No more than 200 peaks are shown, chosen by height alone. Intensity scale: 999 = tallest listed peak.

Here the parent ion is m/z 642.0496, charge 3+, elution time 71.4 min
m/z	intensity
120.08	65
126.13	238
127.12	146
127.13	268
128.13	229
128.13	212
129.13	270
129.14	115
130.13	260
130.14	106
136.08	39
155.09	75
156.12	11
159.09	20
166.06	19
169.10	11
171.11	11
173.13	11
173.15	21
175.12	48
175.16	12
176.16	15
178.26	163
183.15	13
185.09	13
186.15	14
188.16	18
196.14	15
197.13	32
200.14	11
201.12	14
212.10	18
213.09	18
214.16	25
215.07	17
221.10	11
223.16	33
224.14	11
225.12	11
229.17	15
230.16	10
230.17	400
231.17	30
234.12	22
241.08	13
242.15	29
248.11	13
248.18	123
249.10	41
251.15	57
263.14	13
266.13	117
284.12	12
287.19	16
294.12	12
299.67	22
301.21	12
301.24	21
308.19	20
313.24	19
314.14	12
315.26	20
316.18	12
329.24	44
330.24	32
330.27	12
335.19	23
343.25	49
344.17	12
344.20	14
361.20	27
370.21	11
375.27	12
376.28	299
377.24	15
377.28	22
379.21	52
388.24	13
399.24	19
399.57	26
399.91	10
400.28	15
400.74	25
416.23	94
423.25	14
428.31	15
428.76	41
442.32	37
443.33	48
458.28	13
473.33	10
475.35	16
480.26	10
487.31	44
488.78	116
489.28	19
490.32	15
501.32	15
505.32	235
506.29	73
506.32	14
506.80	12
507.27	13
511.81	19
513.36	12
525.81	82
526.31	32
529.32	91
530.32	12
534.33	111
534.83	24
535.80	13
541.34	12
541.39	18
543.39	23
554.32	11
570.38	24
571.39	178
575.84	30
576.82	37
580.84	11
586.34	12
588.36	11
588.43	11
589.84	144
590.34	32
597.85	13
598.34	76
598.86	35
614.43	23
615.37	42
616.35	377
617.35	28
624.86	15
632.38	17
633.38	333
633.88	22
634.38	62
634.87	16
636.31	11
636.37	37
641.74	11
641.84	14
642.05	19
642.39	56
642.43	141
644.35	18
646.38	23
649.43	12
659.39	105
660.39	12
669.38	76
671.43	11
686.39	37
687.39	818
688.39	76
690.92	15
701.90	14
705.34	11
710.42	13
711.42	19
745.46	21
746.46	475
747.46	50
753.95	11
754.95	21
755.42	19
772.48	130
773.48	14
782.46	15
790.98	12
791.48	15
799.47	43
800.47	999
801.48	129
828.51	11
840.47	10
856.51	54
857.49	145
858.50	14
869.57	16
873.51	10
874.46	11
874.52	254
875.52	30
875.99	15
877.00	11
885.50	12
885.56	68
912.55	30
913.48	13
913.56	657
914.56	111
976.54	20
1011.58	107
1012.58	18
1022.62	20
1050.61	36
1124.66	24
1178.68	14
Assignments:
- y1, 376.28
- y2, 505.32
- y3, 633.38
- y4, 746.46
- y5, 874.52
- y6, 1011.58
- y6^2+, 506.29
- y7, 1124.66
- y11^2+, 754.95
- b1, 287.19
- b2, 416.23
- b3, 529.32
- b4, 616.35
- b5, 687.39
- b6, 800.47
- b7, 913.56
- b8, 1050.61
- b8^2+, 525.81
- b9, 1178.68
- b9^2+, 589.84
- b10^2+, 646.38
- b11^2+, 710.42
- y2-18, 487.31
- y3-18, 615.37
- y3-18^2+, 308.19
- y5-18, 856.51
- y5-17, 857.49
- y5-18^2+, 428.76
- y7-17^2+, 554.32
- b4-18, 598.34
- b5-18, 669.38
- b6-18, 782.46
- b9-18^2+, 580.84
- b11-17^2+, 701.90
- a2, 388.24
- a3, 501.32
- a4, 588.36
- a5, 659.39
- a6, 772.48
- a7, 885.56
- a8, 1022.62
- precursor-17^3+, 636.37
- precursor^3+, 642.05
- int LS-28, 173.13
- int LS, 201.12
- int QL-28, 214.16
- int LH-28, 223.16
- int QL, 242.15
- int LH, 251.15
- int HQ, 266.13
- int QLQ, 370.21
- int LHQ, 379.21
- int HQLQ, 507.27
- intact tag, 230.17
- reporter ion, 126.13
- reporter ion, 127.12
- reporter ion, 127.13
- reporter ion, 128.13
- reporter ion, 128.13
- reporter ion, 129.13
- reporter ion, 129.14
- reporter ion, 130.13
- reporter ion, 130.14
- intact tag iso1, 231.17
- y1 iso1, 377.28
- y2 iso1, 506.32
- y6^2+ iso1, 506.80
- b8^2+ iso1, 526.31
- b3 iso1, 530.32
- b9^2+ iso1, 590.34
- b4 iso1, 617.35
- y3 iso1, 634.38
- a5 iso1, 660.39
- b5 iso1, 688.39
- y4 iso1, 747.46
- a6 iso1, 773.48
- b6 iso1, 801.48
- y5-17 iso1, 858.50
- y5 iso1, 875.52
- b7 iso1, 914.56
- y6 iso1, 1012.58
Possible peptides:
- [TMT6plex]-GELSALLHQLQEK[TMT6plex] (very high, 99%)
Theoretical neutral mass: 1923.1195 Da | Intensity explained: 76% | Cleavages seen: 12 of 12 | Observed mass: 1923.127 Da | Order not shown by the fragments: none

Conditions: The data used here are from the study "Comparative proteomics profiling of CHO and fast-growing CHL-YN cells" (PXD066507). Sampled organism(s): Cricetulus griseus. Recorded for this sample: tmt channels: CHO-K1-IgG cells, CHL-YN-IgG cells, lung tissue (triplicates); fraction: 24. Peptides were produced with trypsin as the protease. The measurements used Orbitrap Fusion Lumos as the mass spectrometer and HCD for fragmentation.